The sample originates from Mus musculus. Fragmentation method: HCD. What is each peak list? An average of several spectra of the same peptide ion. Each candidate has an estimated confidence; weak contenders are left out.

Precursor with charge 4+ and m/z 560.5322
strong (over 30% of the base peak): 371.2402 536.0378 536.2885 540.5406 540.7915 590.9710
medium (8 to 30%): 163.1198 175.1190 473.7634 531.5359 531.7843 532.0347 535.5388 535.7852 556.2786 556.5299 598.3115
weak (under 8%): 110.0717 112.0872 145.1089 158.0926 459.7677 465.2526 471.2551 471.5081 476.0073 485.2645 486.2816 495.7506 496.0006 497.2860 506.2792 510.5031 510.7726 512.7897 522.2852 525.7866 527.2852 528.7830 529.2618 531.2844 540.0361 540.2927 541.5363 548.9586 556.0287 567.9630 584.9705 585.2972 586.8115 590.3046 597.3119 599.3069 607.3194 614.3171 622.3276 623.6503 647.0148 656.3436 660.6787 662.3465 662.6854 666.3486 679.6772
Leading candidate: [iTRAQ4plex]-DREK[iTRAQ4plex]EPEAASSRGS[Phospho]PVR
Assignment confidence: 0.80
Alternatives: [iTRAQ4plex]-DREK[iTRAQ4plex]EPEAASS[Phospho]RGSPVR (0.10); [iTRAQ4plex]-DREK[iTRAQ4plex]EPEAAS[Phospho]SRGSPVR (0.10)
Protein match: Ubiquitin carboxyl-terminal hydrolase 39 (Usp39, Q3TIX9) | Location: 33-49
Ions assigned under the best match: [(112.0872, "Imm-R-NH3"), (145.1089, "tag ion"), (158.0926, "y1-NH3"), (175.1190, "y1"), (371.2402, "y3"), (465.2526, "b5-NH3²⁺"), (473.7634, "b5²⁺"), (485.2645, "y10-H3PO4²⁺"), (495.7506, "y16⁴⁺"), (496.0006, "y16⁴⁺+i"), (497.2860, "y5-H3PO4"), (522.2852, "b6²⁺"), (531.2844, "internal EK[iTRAQ4plex]E"), (536.0378, "p-H3PO4⁴⁺"), (536.2885, "p-H3PO4⁴⁺+i"), (548.9586, "b12³⁺"), (556.0287, "p-H2O⁴⁺"), (556.2786, "p-NH3⁴⁺"), (556.5299, "p-NH3⁴⁺+i"), (567.9630, "b13³⁺"), (586.8115, "b7²⁺"), (598.3115, "y12-H3PO4²⁺"), (622.3276, "b8²⁺")]